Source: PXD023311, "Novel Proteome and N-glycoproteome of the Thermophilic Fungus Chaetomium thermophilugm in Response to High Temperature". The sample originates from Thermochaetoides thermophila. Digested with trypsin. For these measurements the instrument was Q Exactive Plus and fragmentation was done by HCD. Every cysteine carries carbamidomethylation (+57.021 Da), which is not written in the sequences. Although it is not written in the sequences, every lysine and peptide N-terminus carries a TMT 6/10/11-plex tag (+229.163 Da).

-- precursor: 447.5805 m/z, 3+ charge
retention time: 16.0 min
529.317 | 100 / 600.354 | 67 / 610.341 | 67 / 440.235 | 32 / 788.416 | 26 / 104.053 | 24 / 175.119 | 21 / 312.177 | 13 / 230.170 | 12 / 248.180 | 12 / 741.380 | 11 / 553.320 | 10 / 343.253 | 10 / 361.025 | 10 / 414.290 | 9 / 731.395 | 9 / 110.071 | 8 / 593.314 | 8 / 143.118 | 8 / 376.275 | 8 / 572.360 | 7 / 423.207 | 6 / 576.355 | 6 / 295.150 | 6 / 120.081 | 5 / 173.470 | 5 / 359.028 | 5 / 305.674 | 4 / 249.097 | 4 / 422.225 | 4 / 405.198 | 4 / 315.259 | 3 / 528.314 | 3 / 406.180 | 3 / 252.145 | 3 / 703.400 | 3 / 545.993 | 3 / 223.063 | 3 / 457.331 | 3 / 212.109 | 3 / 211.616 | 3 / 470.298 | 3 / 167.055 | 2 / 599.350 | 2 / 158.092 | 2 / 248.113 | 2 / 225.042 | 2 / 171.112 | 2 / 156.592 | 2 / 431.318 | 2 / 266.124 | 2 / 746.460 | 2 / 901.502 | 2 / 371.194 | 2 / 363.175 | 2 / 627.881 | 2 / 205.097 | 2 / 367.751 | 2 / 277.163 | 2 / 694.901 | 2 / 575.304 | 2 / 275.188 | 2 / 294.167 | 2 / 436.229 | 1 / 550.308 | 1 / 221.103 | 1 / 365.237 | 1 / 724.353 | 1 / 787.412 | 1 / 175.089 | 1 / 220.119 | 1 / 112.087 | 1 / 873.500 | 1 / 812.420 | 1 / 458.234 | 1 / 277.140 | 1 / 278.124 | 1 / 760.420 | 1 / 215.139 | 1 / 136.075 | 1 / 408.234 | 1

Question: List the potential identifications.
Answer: LADAMGIQHR - 0.99

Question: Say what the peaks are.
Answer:
- 104.05: immonium M
- 110.07: immonium H
- 112.09: immonium R-NH3
- 143.12: GI-CO internal
- 156.59: y2++
- 158.09: y1-NH3
- 171.11: GI internal
- 175.12: y1
- 212.11: y3-NH3++
- 230.17: tag ion
- 266.12: QH internal
- 277.16: y4++
- 294.17: y2-H2O
- 295.15: y2-NH3
- 305.67: y5++
- 312.18: y2
- 315.26: a1
- 343.25: b1
- 371.19: y6++
- 414.29: b2
- 422.23: y3-H2O
- 423.21: y3-NH3
- 436.23: GIQH internal
- 440.24: y3
- 529.32: b3
- 553.32: y4
- 572.36: a4
- 575.30: b9-NH3++
- 593.31: y5-NH3
- 600.35: b4
- 610.34: y5
- 703.40: a5
- 724.35: y6-NH3
- 731.40: b5
- 741.38: y6
- 760.42: a6
- 788.42: b6
- 812.42: y7
- 873.50: a7
- 901.50: b7

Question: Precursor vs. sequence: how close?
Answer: m/z calculated: 447.5817. Resulting error: -2.7 ppm.

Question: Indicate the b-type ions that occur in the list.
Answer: b1, b2, b3, b4, b5, b6 and b7.